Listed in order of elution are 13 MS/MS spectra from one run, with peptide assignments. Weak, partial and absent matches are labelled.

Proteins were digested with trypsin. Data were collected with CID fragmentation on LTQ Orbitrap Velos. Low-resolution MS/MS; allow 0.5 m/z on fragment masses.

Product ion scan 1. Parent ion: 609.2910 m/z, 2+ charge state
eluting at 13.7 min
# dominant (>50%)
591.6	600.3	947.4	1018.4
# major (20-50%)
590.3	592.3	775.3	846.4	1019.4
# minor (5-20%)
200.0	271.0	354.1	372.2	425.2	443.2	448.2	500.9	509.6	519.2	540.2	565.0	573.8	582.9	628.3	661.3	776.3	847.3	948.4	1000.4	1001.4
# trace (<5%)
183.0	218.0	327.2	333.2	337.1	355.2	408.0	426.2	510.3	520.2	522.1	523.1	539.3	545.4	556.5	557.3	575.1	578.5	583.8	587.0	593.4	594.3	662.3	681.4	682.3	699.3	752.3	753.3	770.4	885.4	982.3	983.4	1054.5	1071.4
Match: no reliable match

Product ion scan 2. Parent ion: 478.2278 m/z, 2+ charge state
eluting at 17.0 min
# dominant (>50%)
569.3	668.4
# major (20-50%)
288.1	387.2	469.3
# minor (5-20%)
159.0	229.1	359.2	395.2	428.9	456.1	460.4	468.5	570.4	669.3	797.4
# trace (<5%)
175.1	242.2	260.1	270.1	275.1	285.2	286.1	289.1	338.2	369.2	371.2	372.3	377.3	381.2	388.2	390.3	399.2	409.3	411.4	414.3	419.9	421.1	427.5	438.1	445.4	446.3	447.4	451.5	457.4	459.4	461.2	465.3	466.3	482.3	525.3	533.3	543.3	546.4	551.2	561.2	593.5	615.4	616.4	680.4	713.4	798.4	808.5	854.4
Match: TGEVSSGYR, 99%
Precursor error: +0.4 ppm | Explained intensity: 71%
Labelled peaks: 569.3 (y5), 668.4 (y6), 288.1 (b3), 469.3 (prec-18(2+)), 387.2 (b4), 570.4 (y5 iso1), 395.2 (y3), 797.4 (y7), 669.3 (y6 iso1), 359.2 (a4), 159.0 (b2), 456.1 (b5-18), 388.2 (b4 iso1), 369.2 (b4-18), 854.4 (y8), 798.4 (y7 iso1), 543.3 (b6-18), 338.2 (y2), 175.1 (y1), 482.3 (y4), 399.2 (y7(2+)), 561.2 (b6), 270.1 (b3-18)

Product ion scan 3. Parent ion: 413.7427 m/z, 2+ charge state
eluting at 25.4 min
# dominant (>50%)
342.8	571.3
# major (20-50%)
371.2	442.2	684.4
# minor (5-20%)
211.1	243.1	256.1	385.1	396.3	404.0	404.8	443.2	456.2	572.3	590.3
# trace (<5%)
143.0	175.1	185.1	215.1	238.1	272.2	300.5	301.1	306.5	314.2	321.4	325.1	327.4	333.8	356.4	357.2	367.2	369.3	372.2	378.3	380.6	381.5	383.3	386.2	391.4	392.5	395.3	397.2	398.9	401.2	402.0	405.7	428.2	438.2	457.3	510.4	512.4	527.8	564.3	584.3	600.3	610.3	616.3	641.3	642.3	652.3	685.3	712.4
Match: AALEAPVR, 95%
Precursor error: -0.0 ppm | Explained intensity: 76%
Labelled peaks: 342.8 (y6(2+)), 571.3 (y5), 442.2 (y4), 371.2 (y3), 684.4 (y6), 385.1 (b4), 404.8 (prec-18(2+)), 456.2 (b5), 256.1 (b3), 572.3 (y5 iso1), 443.2 (y4 iso1), 378.3 (y7(2+)), 357.2 (a4), 685.3 (y6 iso1), 143.0 (b2), 238.1 (b3-18), 372.2 (y3 iso1), 386.2 (b4 iso1), 457.3 (b5 iso1)

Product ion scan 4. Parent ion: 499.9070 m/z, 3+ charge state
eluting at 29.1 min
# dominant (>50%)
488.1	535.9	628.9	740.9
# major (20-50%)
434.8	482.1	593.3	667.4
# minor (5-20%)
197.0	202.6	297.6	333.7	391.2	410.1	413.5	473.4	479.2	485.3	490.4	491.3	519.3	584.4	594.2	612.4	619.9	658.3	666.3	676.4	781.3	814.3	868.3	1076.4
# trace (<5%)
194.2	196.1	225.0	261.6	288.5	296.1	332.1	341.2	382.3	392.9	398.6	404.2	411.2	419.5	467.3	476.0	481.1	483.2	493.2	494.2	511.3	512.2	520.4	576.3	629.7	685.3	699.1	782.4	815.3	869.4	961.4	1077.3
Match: none found

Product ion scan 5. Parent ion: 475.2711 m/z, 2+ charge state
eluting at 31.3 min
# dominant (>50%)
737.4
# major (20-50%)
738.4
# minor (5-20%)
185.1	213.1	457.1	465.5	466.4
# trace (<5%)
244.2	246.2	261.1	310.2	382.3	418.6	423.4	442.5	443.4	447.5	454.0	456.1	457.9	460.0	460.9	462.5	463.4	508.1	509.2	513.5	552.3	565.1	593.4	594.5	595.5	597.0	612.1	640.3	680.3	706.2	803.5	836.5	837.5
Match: LVGQEIYK, 50%; alternatively IVGQEIYK, 50%
Labelled peaks (top candidate): 737.4 (y6), 738.4 (y6 iso1), 185.1 (a2), 213.1 (b2), 836.5 (y7), 552.3 (y4), 837.5 (y7 iso1)

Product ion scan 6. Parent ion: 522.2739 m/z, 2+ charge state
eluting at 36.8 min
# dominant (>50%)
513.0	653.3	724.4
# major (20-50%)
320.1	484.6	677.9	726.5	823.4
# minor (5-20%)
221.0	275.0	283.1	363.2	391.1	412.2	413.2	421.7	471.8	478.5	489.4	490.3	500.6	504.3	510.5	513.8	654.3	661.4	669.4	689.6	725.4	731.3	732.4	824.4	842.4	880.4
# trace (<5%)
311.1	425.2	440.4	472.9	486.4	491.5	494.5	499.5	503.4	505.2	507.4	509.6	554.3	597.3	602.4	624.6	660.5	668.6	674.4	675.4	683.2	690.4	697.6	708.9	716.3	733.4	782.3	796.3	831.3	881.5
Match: YGVAYEITK, 99%
Precursor error: -0.3 ppm | Explained intensity: 53%
Labelled peaks: 724.4 (y6), 513.0 (prec-18(2+)), 653.3 (y5), 823.4 (y7), 320.1 (b3), 221.0 (b2), 880.4 (y8), 725.4 (y6 iso1), 490.3 (y4), 412.2 (y7(2+)), 391.1 (b4), 654.3 (y5 iso1), 824.4 (y7 iso1), 554.3 (b5), 683.2 (b6), 796.3 (b7), 881.5 (y8 iso1), 491.5 (y4 iso1)

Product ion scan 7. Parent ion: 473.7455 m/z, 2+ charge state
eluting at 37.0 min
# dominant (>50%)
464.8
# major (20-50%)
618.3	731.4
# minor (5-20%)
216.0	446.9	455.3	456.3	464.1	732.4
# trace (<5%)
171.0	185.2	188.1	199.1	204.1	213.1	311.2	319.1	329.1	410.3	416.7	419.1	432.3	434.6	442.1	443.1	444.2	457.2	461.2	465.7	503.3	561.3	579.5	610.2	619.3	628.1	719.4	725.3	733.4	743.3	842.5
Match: QSLDAIDGK, 95%
Precursor error: -0.3 ppm | Explained intensity: 70%
Labelled peaks: 464.8 (prec-18(2+)), 731.4 (y7), 618.3 (y6), 732.4 (y7 iso1), 216.0 (b2), 329.1 (b3), 188.1 (a2), 503.3 (y5), 619.3 (y6 iso1)

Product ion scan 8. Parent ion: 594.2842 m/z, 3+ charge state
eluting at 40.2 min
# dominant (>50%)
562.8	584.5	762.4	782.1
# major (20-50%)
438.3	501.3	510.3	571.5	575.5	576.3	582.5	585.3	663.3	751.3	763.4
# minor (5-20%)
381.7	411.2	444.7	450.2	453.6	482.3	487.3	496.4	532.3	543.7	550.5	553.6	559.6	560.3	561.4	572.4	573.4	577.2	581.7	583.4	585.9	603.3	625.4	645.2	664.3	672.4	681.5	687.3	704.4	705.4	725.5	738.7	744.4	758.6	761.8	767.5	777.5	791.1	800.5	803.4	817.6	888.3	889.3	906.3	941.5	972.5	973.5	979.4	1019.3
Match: unassigned

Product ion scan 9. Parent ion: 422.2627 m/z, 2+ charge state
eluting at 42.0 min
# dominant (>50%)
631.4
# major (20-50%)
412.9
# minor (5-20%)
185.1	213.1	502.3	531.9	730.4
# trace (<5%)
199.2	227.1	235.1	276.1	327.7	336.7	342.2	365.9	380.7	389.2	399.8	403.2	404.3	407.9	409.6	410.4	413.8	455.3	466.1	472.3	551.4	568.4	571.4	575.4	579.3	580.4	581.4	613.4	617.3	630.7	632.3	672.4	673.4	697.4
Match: IVEILEK, 30%; alternatively LVELLEK, 30%; alternatively LVEIIEK, 30%
Labelled peaks (top candidate): 631.4 (y5), 185.1 (a2), 213.1 (b2), 730.4 (y6), 502.3 (y4), 632.3 (y5 iso1), 613.4 (y5-18), 389.2 (y3), 342.2 (b3)

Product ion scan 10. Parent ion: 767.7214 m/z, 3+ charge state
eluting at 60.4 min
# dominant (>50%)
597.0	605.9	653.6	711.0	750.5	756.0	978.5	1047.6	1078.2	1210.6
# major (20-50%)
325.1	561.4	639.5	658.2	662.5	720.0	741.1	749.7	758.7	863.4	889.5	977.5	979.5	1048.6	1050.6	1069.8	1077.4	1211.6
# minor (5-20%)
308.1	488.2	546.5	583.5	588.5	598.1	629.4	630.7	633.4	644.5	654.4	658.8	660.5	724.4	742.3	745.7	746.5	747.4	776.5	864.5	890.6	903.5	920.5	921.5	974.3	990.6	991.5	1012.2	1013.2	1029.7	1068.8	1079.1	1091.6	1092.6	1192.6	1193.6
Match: none found

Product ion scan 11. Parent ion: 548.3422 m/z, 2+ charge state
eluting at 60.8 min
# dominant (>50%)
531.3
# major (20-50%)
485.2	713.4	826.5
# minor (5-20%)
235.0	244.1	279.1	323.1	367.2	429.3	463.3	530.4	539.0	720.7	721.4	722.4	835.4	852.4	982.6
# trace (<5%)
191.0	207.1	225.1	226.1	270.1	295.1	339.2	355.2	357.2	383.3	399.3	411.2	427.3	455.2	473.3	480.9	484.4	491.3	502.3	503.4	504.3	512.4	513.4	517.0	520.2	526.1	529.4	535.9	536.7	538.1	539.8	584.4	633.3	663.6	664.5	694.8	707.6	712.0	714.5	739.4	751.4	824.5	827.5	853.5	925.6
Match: IGVIENLIPK, 99%
Precursor error: -0.1 ppm | Explained intensity: 28%
Labelled peaks: 713.4 (y6), 826.5 (y7), 852.4 (b8), 244.1 (y2), 835.4 (b8-17), 463.3 (y8(2+)), 982.6 (y9), 357.2 (y3), 584.4 (y5), 270.1 (b3), 739.4 (b7), 355.2 (a4), 925.6 (y8), 383.3 (b4), 827.5 (y7 iso1), 714.5 (y6 iso1), 512.4 (b5), 853.5 (b8 iso1)

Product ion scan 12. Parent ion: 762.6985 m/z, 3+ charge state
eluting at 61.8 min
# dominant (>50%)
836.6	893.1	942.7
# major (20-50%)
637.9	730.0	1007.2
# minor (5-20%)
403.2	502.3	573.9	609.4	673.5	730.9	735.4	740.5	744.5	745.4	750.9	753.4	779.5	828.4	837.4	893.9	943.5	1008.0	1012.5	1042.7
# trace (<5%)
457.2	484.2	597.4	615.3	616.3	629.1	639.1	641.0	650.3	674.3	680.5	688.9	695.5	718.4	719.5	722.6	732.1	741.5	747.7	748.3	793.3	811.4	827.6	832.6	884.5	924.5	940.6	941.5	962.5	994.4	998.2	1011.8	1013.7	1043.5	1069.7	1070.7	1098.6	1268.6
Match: DSAEVLNVIAGADEHDSTVSTR, 99%
Precursor error: -1.5 ppm | Explained intensity: 68%
Labelled peaks: 893.1 (y17(2+)), 942.7 (y18(2+)), 836.6 (y16(2+)), 730.0 (y14(2+)), 1007.2 (y19(2+)), 637.9 (y12(2+)), 673.5 (y13(2+)), 779.5 (y15(2+)), 1042.7 (y20(2+)), 502.3 (b5), 828.4 (b8), 609.4 (y11(2+)), 1012.5 (b10), 403.2 (b4), 597.4 (b6-18), 962.5 (b19(2+)), 615.3 (b6), 1013.7 (b10 iso1), 811.4 (b8-17), 650.3 (y6), 484.2 (b5-18), 1069.7 (b11), 941.5 (b9), 924.5 (b9-17)

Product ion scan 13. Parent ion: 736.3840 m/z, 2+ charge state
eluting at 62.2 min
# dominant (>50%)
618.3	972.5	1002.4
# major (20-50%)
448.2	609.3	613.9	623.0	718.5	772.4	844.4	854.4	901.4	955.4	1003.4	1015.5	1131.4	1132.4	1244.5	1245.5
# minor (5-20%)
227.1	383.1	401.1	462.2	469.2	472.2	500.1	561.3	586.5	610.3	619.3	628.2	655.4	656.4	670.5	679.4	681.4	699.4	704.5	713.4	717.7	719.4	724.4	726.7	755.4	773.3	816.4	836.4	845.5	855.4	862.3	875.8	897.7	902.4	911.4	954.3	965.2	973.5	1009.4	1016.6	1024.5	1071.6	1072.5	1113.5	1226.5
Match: VGDEVQLLGLGEDK, 90%
Precursor error: -2.1 ppm | Explained intensity: 39%
Labelled peaks: 618.3 (y6), 972.5 (y9), 844.4 (y8), 854.4 (b8), 448.2 (y4), 955.4 (y9-17), 1071.6 (y10), 1024.5 (b10), 619.3 (y6 iso1), 973.5 (y9 iso1), 561.3 (y5), 845.5 (y8 iso1), 401.1 (b4), 628.2 (b6), 500.1 (b5), 855.4 (b8 iso1), 911.4 (b9), 836.4 (b8-18), 472.2 (a5), 1072.5 (y10 iso1), 724.4 (b7-17), 383.1 (b4-18)